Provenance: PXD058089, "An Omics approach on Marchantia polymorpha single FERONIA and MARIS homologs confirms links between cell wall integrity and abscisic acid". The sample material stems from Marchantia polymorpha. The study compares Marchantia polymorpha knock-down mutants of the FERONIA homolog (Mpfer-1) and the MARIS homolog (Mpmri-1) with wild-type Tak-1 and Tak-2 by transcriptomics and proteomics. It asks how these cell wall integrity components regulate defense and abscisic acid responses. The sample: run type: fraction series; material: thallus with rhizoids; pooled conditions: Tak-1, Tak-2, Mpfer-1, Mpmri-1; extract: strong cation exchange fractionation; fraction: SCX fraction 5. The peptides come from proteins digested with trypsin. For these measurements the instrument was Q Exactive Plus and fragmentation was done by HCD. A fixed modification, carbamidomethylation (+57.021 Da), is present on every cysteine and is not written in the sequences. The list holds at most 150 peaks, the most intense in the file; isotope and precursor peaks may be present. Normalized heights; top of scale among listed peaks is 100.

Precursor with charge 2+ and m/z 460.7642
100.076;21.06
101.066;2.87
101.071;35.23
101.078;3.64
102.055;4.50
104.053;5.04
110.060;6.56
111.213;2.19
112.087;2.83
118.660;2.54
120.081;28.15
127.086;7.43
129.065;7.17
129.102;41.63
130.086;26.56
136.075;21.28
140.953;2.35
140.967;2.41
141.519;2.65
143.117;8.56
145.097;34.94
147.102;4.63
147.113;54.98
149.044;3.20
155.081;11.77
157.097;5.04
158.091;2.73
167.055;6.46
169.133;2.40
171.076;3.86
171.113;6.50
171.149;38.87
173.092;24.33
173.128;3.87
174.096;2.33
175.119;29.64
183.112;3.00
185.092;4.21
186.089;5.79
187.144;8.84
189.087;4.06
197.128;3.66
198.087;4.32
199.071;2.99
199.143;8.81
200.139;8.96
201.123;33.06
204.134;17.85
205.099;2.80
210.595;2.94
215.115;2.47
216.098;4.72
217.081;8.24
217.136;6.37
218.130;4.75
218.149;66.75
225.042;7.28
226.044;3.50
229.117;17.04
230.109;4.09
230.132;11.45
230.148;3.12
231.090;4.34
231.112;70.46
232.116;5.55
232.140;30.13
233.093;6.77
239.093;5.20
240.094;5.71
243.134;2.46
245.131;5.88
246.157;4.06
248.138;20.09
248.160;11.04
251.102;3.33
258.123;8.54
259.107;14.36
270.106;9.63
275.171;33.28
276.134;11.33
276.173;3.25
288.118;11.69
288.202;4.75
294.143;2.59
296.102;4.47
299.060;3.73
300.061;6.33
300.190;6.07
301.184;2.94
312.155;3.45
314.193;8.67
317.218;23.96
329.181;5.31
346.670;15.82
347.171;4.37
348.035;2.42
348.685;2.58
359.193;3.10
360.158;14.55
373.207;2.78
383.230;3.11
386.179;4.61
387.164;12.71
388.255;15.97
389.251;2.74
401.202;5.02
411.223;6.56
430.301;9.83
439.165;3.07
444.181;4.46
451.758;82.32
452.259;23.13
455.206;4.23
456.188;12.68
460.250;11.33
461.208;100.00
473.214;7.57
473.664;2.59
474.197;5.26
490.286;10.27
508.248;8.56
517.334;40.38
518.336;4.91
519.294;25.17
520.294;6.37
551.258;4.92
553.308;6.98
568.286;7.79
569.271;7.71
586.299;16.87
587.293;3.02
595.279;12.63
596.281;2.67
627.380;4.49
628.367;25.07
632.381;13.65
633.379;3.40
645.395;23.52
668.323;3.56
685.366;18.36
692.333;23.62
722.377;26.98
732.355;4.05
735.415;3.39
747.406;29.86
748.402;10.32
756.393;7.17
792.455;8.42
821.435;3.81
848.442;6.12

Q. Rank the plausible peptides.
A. {"QFQSLVAK": "confident"}

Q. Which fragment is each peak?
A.
| m/z | ion |
|---|---|
| 101.071 | a1 |
| 120.081 | Imm-F |
| 129.102 | y1-18 |
| 130.086 | y1-17 |
| 143.117 | int VA-28 |
| 147.113 | y1 |
| 171.113 | int VA |
| 198.087 | int QS-18 |
| 200.139 | y2-18 |
| 201.123 | y2-17 |
| 216.098 | int QS |
| 218.149 | y2 |
| 248.138 | a2 |
| 258.123 | b2-18 |
| 259.107 | b2-17 |
| 276.134 | b2 |
| 300.190 | y3-17 |
| 314.193 | y6-18^2 |
| 317.218 | y3 |
| 329.181 | int QSL |
| 386.179 | b3-18 |
| 387.164 | b3-17 |
| 430.301 | y4 |
| 451.758 | precursor-18^2 |
| 452.259 | precursor-18^2 isotope |
| 473.214 | b4-18 |
| 474.197 | b4-17 |
| 517.334 | y5 |
| 518.336 | y5 isotope |
| 586.299 | b5-18 |
| 627.380 | y6-18 |
| 628.367 | y6-17 |
| 645.395 | y6 |
| 685.366 | b6-18 |
| 792.455 | y7 |
Probably co-isolated: ATDIMIAGK/2 at m/z 460.25, with b2 173.092, y2 204.134, y3 275.171, b3 288.118, y4 388.255, b4 401.202, y5 519.294, y6 632.381, y7 747.406